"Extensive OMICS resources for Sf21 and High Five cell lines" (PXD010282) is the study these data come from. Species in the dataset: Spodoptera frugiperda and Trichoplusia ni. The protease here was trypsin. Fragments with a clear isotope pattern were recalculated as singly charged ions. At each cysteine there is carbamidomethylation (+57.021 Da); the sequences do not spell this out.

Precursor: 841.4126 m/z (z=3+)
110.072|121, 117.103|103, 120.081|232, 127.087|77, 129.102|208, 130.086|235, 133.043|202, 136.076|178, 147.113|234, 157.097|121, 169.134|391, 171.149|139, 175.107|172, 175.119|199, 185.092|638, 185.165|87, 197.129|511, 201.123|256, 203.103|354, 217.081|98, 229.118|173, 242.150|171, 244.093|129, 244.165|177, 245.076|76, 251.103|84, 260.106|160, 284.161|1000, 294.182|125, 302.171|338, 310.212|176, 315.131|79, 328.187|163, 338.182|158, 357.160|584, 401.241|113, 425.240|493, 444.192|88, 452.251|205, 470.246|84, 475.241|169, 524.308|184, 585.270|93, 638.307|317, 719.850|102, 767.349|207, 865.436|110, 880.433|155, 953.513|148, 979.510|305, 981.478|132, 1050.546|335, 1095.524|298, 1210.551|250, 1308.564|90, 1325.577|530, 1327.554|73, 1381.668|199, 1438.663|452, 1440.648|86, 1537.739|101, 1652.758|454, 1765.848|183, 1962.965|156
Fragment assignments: 284.161 -> b(3)-H2O; 185.092 -> b(2)-H2O; 357.160 -> internal VCP; 1325.577 -> y(10); 197.129 -> internal PV; 425.240 -> internal PVID; 1652.758 -> y(13); 1438.663 -> y(11); 169.134 -> internal PV-CO; 203.103 -> b(2); 302.171 -> b(3); 638.307 -> y(4); 1095.524 -> y(8); 201.123 -> internal TV; 1210.551 -> y(9); 767.349 -> y(5); 133.043 -> Imm-C(cam); 175.119 -> y(1); 524.308 -> internal PVIDV; 1765.848 -> y(14); 136.076 -> Imm-Y; 310.212 -> internal PVI; 229.118 -> internal ID; 175.107 -> a(2); 475.241 -> y(3); 328.187 -> internal VID; 260.106 -> internal VC; 338.182 -> y(2); 880.433 -> y(6); 981.478 -> y(7); 110.072 -> Imm-H; 401.241 -> b(4); 1537.739 -> y(12); 470.246 -> internal CPVI
Call: TTVVCPVIDVIDDNTLEYHYR
Match confidence: 99%
Chemical formula: C111H172N28O37S
Theoretical neutral mass: 2521.2159 Da
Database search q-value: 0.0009